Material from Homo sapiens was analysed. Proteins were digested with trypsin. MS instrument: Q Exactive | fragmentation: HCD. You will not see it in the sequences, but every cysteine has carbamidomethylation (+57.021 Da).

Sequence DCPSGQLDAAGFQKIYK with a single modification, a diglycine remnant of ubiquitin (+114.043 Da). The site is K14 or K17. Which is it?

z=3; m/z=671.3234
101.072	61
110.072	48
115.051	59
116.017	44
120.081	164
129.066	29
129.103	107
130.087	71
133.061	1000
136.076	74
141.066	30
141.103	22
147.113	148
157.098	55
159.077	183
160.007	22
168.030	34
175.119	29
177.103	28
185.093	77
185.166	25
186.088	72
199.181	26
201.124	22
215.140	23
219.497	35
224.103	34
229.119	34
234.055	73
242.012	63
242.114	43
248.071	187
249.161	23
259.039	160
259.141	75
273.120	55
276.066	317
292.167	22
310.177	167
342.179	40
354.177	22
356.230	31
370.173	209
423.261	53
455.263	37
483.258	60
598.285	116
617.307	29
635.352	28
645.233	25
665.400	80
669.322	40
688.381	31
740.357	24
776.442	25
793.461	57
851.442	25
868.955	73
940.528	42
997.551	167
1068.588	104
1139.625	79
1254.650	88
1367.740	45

K14 fits y1 at 147.113, y2 at 310.177 and y3 at 423.261; the alternative, K17, fails to. The site is K14: DCPSGQLDAAGFQK[GG]IYK.

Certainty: very high, 99%
Interpreted peaks:
  147.113 y1
  310.177 y2
  423.261 y3
  665.400 y4
  793.461 y5
  940.528 y6
  997.551 y7
  1068.588 y8
  1139.625 y9
  1254.650 y10
  1367.740 y11
  868.955 y15(2+)
  276.066 b2
  645.233 b6
  129.103 y1-18
  130.087 y1-17
  292.167 y2-18
  248.071 a2
  224.103 int PSG-18
  242.114 int PSG
  273.120 int SGQ
  370.173 int PSGQ
  483.258 int PSGQL
  598.285 int PSGQLD
  101.072 immonium Q
  120.081 immonium F
  136.076 immonium Y